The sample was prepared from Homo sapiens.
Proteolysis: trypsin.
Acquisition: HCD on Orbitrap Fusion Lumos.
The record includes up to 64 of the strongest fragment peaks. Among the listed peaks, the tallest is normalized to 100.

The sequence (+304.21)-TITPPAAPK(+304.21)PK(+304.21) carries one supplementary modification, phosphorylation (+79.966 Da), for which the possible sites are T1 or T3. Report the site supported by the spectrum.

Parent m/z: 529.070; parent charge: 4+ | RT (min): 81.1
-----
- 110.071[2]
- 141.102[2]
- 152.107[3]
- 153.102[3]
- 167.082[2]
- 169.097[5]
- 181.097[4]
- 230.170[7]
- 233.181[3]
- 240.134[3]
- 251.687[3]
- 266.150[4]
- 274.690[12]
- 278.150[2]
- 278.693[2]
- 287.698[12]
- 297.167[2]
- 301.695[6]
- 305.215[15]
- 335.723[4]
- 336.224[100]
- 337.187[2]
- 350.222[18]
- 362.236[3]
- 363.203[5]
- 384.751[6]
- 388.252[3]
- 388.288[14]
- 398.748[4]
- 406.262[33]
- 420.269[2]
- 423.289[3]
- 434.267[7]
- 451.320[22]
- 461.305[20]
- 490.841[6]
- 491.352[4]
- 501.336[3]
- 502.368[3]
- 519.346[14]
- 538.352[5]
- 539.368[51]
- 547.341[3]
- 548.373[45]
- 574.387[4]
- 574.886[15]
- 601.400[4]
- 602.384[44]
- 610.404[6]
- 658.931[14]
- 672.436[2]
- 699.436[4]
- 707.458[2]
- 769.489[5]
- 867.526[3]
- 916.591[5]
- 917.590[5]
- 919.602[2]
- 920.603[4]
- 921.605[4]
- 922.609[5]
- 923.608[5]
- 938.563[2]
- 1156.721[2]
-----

Putting the modification on T3 matches b1 at 406.262 and b2 at 519.346; putting it on T1 does not. (+304.21)-TIT(+79.97)PPAAPK(+304.21)PK(+304.21), with T3 as the site.

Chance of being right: 99%
Annotation:
451.320 → y1 +K(+304.21)
548.373 → y2 +P
274.690 → y2(2+)
490.841 → y3(2+) +K(+304.21)
539.368 → y4(2+) +P
574.886 → y5(2+) +A
610.404 → y6(2+) +A
658.931 → y7(2+) +P
707.458 → y8(2+) +P
406.262 → b1 +(+304.21)-T
519.346 → b2 +I
501.336 → b2-H2O
602.384 → b3-H3PO4
699.436 → b4-H3PO4
867.526 → b6-H3PO4
938.563 → b7-H3PO4
491.352 → a2
141.102 → internal PA-CO
169.097 → internal PA
240.134 → internal PAA
266.150 → internal PPA
337.187 → internal PPAA
601.400 → internal APK(+304.21)
672.436 → internal AAPK(+304.21)
769.489 → internal PAAPK(+304.21)
305.215 → intact tag